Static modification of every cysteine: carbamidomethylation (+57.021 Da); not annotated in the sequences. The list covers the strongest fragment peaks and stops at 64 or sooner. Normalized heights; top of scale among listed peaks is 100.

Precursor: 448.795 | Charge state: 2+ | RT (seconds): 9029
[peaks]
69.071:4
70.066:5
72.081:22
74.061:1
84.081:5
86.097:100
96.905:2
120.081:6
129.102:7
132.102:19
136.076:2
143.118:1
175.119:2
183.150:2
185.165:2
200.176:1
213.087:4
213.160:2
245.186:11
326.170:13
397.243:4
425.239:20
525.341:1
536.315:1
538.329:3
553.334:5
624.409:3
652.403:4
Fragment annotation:
132.10	y1 +L
245.19	y2 +I
553.33	b5
652.40	b6 +V
536.32	b5-NH3
200.18	a2
525.34	a5
624.41	a6
185.17	int(IV-CO)
213.09	int(PD)
213.16	int(IV)
326.17	int(PDI)
425.24	int(VPDI)
70.07	imm. P
72.08	imm. V
84.08	imm. K-NH3
86.10	imm. L/I
Sequences that fit:
* KVPDIVIL	tentative, 50%
* another sequence or form	tentative, 50%
Observed mass: 895.575 Da

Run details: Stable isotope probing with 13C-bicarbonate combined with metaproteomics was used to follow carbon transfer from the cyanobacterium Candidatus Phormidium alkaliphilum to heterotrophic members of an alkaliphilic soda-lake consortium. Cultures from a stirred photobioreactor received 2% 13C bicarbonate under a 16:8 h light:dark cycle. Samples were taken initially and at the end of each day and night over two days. Experimental condition: organism: cyanobacterial consortium (Candidatus Phormidium alkaliphilum with heterotrophic bacteria); material: cell pellet; treatment: 13C-bicarbonate (2% 13C); setting: stirred photobioreactor, 16:8 h light:dark. Proteolysis was carried out with trypsin. Precursors were fragmented using HCD; instrument: Q Exactive.